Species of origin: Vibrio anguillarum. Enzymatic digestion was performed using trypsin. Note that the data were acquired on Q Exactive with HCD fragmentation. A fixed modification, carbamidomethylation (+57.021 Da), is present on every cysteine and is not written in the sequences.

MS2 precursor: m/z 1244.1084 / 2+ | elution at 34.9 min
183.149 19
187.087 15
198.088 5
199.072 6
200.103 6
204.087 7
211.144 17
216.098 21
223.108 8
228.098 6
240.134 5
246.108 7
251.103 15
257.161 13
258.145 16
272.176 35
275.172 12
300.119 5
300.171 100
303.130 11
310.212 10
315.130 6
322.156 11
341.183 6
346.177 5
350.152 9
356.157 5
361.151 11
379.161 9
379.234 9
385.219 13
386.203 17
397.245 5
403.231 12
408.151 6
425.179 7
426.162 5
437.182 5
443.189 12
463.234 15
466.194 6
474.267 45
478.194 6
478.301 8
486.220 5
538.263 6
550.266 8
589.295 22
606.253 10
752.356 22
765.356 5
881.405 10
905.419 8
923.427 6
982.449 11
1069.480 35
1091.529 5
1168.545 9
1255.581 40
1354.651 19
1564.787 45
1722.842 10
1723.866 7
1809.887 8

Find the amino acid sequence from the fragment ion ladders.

Neutral mass 2486.202 Da (precursor m/z 1244.1084, 2+).

y series from the C-terminal end, starting value H2O + H+ (19.018):
y2 275.172: +256.154 = a gap, perhaps K + Q
y3 403.231: +128.059 = Q
y4 474.267: +71.036 = A
y5 589.295: +115.028 = D
y6 752.356: +163.061 = Y
y7 881.405: +129.049 = E
y8 982.449: +101.044 = T
y9 1069.480: +87.031 = S
y10 1168.545: +99.065 = V
y11 1255.581: +87.036 = S
y12 1354.651: +99.070 = V
y14 1564.787: +210.136 = a gap, perhaps L/I + P
y16 1722.842: +158.055 = a gap, perhaps A + S, or G + T
y17 1809.887: +87.045 = S
Last y ion to whole peptide (MH+): 677.32 = a stretch of undetermined residues

Reading the b ions from the N-terminus, with a proton (1.007) as the start:
b2 300.171: +299.164 = a gap, perhaps L/I + W
b3 463.234: +163.063 = Y
b4 550.266: +87.032 = S
b6 765.356: +215.090 = a gap, perhaps N + T, or Q + S
b8 923.427: +158.071 = a gap, perhaps A + S, or G + T

Joining the ladders at b 550.266 and y 1809.887: 128.06 = Q

So far the sequence reads {299.164}YSQS{158.071}{210.136}VSVSTEYDAQ{256.154}, with masses in place of the unread parts.

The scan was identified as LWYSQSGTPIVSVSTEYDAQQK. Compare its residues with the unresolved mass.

299.164: LW, 299.163 by calculation
158.071: GT, 158.069 by calculation
210.136: PI, 210.137 by calculation
256.154: QK, 256.154 by calculation
The peptide's calculated mass is 2486.197 Da.

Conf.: 0.99
Peak assignments: 275.17 (y(2)), 403.23 (y(3)), 474.27 (y(4)), 589.30 (y(5)), 752.36 (y(6)), 881.41 (y(7)), 982.45 (y(8)), 1069.48 (y(9)), 1168.55 (y(10)), 1255.58 (y(11)), 1354.65 (y(12)), 1564.79 (y(14)), 1722.84 (y(16)), 1809.89 (y(17)), 300.17 (b(2)), 463.23 (b(3)), 550.27 (b(4)), 765.36 (b(6)), 923.43 (b(8)), 257.16 (y(2)-H2O), 258.15 (y(2)-NH3), 385.22 (y(3)-H2O), 386.20 (y(3)-NH3), 905.42 (b(8)-H2O), 272.18 (a(2)), 183.15 (internal PI-CO), 198.09 (internal SQ-H2O), 200.10 (internal AQ), 211.14 (internal PI), 216.10 (internal SQ), 223.11 (internal YS-CO), 228.10 (internal SGT-H2O), 246.11 (internal SGT), 251.10 (internal YS), 303.13 (internal SQS), 310.21 (internal PIV), 315.13 (internal DAQ), 322.16 (internal WY-CO), 350.15 (internal WY), 361.15 (internal YSQ-H2O), 379.16 (internal YSQ), 397.25 (internal PIVS), 437.18 (internal WYS), 443.19 (internal DAQQ), 466.19 (internal YSQS), 478.19 (internal YDAQ)